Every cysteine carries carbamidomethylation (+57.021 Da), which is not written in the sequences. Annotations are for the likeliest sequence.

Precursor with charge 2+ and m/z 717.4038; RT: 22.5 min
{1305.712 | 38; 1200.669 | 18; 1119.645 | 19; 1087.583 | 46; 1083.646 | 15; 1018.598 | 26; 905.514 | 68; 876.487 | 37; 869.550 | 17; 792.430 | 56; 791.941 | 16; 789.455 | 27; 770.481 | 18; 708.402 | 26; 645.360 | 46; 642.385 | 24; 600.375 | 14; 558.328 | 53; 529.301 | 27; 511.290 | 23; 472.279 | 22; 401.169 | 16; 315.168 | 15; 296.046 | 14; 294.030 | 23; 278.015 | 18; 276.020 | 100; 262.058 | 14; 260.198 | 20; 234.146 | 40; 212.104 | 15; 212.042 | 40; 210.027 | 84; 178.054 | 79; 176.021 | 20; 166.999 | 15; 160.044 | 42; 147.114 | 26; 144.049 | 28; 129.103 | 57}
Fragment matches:
mz,ion
129.10,y1-H2O
147.11,y1
212.10,PN internal
234.15,y2
315.17,b3
511.29,b5-H2O
529.30,b5
558.33,y5
642.39,b6
645.36,y6
708.40,p-H2O++
789.46,b7
792.43,y7
876.49,b8
905.51,y8
1018.60,y9
1087.58,b10
1119.65,y10
1200.67,b11
1305.71,y12
Top candidate: KGETILFSPNLSK (0.99)
Chemical formula: C65H108N16O20 | Calculated monoisotopic mass: 1432.7926 Da | Share of listed intensity explained: 53% | Bond coverage: 10 of 12 | Protein: Glucokinase (GLK, Q1Q3C7) | Residues: 82-94 | Neutral mass: 1432.793 Da

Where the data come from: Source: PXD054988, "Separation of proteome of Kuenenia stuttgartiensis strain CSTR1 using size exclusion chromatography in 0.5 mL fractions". The biological source of the sample is Candidatus Kuenenia stuttgartensis. Sample details: run type: fraction series; strain: CSTR1; material: cell extract; extract: size exclusion fraction F18 (0.5 mL); fraction: F18. Digestion of the proteins employed trypsin. Instrument = Orbitrap Fusion; fragmentation = HCD.